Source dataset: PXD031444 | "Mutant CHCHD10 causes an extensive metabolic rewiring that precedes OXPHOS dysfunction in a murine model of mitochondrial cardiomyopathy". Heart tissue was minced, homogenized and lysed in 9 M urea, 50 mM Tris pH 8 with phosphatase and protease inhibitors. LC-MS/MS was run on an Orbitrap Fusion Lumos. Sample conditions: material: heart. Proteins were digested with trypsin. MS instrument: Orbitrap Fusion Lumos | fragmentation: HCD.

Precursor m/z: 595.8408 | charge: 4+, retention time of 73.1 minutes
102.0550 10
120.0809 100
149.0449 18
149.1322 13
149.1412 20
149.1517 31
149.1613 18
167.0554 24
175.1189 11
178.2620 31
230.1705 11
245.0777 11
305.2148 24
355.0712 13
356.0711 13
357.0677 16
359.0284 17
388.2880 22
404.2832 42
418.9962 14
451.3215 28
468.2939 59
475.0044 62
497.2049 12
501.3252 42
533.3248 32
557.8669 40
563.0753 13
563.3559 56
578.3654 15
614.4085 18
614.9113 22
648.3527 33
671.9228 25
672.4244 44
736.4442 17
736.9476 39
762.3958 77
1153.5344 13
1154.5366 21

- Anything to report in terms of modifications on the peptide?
  Yes, modified as follows: a TMTpro tag on the N-terminus and a TMTpro tag on K11.

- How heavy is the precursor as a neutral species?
  Subtract 1.00728 from the m/z and multiply the result by 4: 2379.334 Da.

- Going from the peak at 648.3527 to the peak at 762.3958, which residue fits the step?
  Delta = 114.0431; match: asparagine (N) (residue mass 114.0429).

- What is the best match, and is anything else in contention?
  [TMTpro]-VEDNFEDIITK[TMTpro]PPVR
Match confidence: 0.99

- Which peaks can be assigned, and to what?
  y1 +R: 175.12
y4 +PPV: 468.29
y6++ +TK[TMTpro]: 501.33
y7++ +I: 557.87
y8++ +I: 614.41
y9++ +D: 671.92
y10++ +E: 736.44
b1 +[TMTpro]-V: 404.28
b2 +E: 533.32
b3 +D: 648.35
b4 +N: 762.40
b7 +FED: 1153.53
int. ED: 245.08
E immonium: 102.06
F immonium: 120.08
intact tag: 305.21
y8++ iso1: 614.91

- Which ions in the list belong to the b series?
  b1, b2, b3, b4 and b7.

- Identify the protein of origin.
  Cytoplasmic dynein 1 light intermediate chain 1 (Dync1li1, Q8R1Q8), residues 345 to 359.